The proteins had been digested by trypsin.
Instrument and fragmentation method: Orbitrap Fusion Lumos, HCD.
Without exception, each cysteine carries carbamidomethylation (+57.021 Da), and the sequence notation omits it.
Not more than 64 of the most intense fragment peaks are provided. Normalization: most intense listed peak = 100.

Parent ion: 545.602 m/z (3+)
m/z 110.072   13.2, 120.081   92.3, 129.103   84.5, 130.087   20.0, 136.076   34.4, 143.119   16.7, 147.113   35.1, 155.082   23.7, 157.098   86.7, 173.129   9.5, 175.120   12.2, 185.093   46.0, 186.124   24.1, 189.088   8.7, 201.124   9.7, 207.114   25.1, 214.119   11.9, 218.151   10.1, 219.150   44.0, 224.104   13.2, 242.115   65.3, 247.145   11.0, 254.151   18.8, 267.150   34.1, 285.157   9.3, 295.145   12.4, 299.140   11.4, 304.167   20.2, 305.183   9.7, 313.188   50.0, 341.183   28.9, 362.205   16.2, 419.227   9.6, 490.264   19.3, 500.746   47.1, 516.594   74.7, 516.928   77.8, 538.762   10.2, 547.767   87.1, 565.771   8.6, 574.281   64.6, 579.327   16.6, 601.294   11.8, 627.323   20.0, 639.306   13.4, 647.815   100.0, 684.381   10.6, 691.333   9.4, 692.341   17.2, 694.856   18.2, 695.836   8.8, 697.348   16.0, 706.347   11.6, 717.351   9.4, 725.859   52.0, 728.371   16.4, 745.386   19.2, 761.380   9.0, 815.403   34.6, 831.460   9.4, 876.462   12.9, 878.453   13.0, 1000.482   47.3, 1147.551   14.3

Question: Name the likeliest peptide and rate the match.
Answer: SPGVFFGQSTHANGTK, 0.99

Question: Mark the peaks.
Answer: imm(H) 110.072, imm(F) 120.081, y1-H2O 129.103, y1-NH3 130.087, y1 147.113, internal PG 155.082, a2 157.098, b2 185.093, internal ST 189.088, a3 214.119, internal VF-CO 219.150, b3-H2O 224.104, b3 242.115, internal VF 247.145, internal PGV 254.151, internal FF-CO 267.150, internal FF 295.145, internal GVF 304.167, y3 305.183, a4 313.188, b4 341.183, y4 419.227, y5 490.264, y10^2+ 500.746, y15^3+ 516.594, y15^3+ iso1 516.928, y11-NH3^2+ 565.771, y11^2+ 574.281, y6 627.323, y12-NH3^2+ 639.306, y12^2+ 647.815, b7 692.341, y13^2+ 697.348, y14-NH3^2+ 717.351, y14^2+ 725.859, y7 728.371, y8 815.403, y10 1000.482, y11 1147.551